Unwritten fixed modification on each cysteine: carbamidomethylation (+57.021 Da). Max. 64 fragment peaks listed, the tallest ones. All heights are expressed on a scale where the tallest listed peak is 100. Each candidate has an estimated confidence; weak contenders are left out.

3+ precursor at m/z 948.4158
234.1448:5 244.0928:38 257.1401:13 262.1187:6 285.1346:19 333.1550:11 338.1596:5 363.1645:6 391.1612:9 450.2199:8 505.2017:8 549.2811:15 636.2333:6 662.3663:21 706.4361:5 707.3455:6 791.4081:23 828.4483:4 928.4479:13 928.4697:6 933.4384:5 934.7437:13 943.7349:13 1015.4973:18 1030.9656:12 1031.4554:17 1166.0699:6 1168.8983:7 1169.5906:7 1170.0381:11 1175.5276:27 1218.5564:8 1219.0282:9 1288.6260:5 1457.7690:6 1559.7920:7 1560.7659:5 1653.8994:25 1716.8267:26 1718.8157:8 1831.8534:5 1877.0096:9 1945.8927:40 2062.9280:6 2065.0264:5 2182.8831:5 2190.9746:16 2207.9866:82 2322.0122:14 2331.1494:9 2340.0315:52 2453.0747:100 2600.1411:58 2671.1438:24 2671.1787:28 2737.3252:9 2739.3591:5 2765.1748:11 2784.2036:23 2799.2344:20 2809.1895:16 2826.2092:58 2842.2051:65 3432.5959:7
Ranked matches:
1) (carb)-EAFNMFDNDRNGTICSHELGSVMR, probability 90%
Molecular formula: C116H179N37O41S3 | Mass error: +1.2 ppm | Protein: EF-hand domain-containing protein (NEMVEDRAFT_v1g236522, A7RPP0) | Protein positions: 15-38 | Organism: Nematostella vectensis | Order not shown by the fragments: R10-I14, G20-R24
Assignments: y5 = 549.28, y6 = 662.37, y7 = 791.41, y8 = 928.47, y9 = 1015.50, y10 = 1175.53, y15 = 1716.83, y16 = 1831.85, y17 = 1945.89, y18++ = 1030.97, y19 = 2207.99, y21 = 2453.07, y22 = 2600.14, y23 = 2671.18, b2 = 244.09, b3 = 391.16, b4 = 505.20, y19-NH3 = 2190.97, y20-NH3 = 2322.01, a3 = 363.16, int. FN = 262.12, int. AFN = 333.16

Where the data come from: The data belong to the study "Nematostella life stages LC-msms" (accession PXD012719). The sample originates from Nematostella vectensis. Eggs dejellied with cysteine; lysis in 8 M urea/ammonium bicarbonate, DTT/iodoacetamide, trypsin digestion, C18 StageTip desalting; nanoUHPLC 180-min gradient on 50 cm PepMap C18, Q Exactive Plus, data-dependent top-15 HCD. Proteins were subjected to digestion with trypsin. Processing: isotope clusters collapsed and converted to charge 1; other peaks left as measured.